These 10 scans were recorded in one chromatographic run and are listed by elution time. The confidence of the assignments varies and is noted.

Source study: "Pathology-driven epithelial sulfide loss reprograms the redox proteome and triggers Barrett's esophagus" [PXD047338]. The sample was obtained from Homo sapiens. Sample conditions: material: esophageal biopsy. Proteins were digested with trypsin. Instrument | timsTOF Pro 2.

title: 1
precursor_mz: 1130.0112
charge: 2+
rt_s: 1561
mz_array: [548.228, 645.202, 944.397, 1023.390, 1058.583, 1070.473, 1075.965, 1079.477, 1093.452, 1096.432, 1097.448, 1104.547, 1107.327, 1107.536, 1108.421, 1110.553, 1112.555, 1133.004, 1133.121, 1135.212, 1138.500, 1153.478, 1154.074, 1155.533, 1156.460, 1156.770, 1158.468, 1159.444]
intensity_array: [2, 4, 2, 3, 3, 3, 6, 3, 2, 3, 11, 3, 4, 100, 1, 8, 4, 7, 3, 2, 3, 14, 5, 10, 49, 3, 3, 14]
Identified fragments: none
Call: not identified

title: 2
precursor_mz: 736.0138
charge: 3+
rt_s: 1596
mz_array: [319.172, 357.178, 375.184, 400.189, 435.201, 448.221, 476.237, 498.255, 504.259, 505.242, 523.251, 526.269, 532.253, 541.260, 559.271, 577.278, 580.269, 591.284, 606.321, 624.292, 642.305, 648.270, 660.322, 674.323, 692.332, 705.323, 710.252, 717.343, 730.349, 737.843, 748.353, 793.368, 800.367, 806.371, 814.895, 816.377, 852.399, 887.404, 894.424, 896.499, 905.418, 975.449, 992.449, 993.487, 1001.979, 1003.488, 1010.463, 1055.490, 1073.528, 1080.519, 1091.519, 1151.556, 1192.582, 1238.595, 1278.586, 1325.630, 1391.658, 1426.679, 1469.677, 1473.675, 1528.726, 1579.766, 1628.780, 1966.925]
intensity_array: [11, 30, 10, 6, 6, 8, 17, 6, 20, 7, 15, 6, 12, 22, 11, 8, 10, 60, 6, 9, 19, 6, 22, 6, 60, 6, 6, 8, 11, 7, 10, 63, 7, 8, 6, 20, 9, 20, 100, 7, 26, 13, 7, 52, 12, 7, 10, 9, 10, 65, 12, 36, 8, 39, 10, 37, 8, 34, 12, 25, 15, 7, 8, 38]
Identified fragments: none
Call: none found

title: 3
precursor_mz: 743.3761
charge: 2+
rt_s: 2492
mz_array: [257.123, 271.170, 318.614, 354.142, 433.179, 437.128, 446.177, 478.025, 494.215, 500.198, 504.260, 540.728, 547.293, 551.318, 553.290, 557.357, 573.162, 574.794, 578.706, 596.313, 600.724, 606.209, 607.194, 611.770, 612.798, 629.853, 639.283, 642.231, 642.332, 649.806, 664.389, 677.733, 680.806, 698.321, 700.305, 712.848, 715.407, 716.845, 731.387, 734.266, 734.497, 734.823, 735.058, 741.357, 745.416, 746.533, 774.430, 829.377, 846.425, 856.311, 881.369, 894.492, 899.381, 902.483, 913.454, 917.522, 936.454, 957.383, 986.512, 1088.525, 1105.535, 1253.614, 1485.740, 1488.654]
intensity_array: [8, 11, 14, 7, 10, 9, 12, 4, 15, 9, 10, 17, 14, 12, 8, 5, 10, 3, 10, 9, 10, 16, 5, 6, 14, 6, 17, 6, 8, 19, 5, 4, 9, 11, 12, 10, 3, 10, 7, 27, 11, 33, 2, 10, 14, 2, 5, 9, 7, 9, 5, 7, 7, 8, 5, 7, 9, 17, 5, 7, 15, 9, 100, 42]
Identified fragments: none
Call: not identified

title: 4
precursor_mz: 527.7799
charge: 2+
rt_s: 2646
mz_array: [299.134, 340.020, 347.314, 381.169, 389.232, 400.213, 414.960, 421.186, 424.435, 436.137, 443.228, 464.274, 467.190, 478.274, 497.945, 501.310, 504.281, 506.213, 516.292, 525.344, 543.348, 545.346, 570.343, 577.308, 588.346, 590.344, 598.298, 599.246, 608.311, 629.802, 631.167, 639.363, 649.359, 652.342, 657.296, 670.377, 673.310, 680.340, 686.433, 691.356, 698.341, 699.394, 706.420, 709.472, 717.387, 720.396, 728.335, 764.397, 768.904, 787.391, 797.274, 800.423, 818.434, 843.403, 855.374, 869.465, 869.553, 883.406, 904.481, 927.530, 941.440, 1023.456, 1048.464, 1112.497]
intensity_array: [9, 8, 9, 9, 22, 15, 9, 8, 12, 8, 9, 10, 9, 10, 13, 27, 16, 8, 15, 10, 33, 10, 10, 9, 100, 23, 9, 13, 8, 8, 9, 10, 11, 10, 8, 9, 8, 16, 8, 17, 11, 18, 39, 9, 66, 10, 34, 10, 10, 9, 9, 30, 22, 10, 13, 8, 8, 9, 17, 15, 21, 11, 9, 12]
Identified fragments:
ion	m/z
y5-H2O	525.344
y5	543.348
y6	706.420
y7	869.465
Call: GGAYYPVTVK [80%]

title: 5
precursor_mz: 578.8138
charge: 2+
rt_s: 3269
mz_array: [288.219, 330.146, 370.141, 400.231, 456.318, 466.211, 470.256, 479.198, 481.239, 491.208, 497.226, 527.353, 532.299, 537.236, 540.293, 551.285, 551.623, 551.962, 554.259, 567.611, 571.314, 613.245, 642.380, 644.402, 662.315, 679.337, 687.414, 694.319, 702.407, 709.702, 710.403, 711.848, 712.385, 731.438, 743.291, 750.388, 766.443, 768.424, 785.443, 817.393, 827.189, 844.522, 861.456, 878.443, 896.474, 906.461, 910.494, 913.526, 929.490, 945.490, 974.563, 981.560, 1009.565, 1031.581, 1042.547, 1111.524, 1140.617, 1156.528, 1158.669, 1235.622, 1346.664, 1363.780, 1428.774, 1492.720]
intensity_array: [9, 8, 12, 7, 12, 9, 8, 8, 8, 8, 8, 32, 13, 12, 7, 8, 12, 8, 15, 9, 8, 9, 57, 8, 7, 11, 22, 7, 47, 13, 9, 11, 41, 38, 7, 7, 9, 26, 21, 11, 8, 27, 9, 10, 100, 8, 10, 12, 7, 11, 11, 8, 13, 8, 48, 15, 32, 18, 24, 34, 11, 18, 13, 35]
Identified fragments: none
Call: no reliable match

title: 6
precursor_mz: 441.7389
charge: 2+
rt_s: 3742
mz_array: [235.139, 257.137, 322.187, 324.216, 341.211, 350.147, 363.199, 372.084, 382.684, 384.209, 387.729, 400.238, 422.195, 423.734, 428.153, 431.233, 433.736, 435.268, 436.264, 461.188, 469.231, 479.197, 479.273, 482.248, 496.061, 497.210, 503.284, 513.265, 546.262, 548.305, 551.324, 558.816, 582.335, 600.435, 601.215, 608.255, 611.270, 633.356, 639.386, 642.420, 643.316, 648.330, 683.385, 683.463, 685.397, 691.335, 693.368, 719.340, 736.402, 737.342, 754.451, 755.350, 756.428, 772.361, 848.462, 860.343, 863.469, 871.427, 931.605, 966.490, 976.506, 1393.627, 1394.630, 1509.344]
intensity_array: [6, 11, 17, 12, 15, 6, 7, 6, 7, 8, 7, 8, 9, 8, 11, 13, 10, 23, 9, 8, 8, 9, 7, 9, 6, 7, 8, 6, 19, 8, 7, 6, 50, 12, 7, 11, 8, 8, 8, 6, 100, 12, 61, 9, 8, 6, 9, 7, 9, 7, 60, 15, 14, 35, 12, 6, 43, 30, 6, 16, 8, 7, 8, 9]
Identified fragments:
ion	m/z
y2	322.187
y3	435.268
y4	582.335
y5	683.385
b6-NH3	691.335
y6-H2O	736.402
Call: QATFLFR [70%]

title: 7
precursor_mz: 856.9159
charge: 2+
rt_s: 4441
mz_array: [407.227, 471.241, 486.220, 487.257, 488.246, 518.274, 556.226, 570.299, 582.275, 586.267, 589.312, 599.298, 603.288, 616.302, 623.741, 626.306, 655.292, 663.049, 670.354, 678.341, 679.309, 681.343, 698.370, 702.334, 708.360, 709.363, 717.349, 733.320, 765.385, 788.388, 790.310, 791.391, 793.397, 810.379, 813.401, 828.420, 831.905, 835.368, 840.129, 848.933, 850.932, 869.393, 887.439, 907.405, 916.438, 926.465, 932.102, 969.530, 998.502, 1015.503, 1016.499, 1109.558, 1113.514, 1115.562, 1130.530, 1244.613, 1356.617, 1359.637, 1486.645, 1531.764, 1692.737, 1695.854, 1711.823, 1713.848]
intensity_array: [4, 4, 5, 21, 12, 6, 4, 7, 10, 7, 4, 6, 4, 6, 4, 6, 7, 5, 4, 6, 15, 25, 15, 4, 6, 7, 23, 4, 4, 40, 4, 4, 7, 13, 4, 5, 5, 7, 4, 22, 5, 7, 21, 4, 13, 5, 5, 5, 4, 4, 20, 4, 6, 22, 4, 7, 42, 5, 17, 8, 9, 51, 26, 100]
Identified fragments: none
Call: none found
Seems to contain ions of: QLLDEVEVATEPAGSR (2+, m/z 857.43): y6 616.302, b6 698.370, y7 717.349, y8 788.388, y10 1016.499, y11 1115.562, y12 1244.613, y13 1359.637

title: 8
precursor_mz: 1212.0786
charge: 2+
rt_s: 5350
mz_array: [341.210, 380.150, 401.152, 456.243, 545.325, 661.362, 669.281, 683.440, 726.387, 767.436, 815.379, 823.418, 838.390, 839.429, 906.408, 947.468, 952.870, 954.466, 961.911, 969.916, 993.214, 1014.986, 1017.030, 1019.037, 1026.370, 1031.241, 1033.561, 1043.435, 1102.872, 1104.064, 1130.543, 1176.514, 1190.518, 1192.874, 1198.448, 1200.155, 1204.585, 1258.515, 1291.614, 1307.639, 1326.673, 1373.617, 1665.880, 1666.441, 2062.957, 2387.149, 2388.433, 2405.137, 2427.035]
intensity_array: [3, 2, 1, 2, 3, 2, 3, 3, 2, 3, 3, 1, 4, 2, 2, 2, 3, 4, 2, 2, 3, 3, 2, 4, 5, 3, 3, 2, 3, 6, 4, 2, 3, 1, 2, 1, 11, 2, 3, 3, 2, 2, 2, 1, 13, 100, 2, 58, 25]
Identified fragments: none
Call: unknown

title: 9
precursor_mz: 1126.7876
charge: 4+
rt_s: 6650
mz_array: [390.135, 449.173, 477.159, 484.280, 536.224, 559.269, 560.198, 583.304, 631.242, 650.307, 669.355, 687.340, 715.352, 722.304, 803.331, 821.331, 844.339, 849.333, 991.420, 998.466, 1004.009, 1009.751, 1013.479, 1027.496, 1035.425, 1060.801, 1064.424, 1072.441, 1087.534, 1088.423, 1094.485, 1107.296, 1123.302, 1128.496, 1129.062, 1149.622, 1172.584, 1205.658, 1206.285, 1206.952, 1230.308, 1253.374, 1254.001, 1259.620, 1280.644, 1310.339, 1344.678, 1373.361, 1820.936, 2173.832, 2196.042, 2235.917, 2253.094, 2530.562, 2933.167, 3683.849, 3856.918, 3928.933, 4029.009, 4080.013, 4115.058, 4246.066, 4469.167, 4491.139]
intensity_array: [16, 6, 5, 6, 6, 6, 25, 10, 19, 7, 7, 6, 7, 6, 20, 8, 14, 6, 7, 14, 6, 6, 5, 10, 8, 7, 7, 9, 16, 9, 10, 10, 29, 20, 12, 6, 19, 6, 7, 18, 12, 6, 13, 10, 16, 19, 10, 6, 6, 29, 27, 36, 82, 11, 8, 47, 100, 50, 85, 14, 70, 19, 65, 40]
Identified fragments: none
Call: none found

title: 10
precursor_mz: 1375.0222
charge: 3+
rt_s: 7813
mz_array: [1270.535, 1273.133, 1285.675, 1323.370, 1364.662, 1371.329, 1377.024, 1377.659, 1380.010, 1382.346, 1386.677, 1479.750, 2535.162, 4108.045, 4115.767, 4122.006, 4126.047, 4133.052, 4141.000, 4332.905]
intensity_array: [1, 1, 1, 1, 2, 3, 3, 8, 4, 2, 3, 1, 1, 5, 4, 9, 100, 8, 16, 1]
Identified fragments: none
Call: none found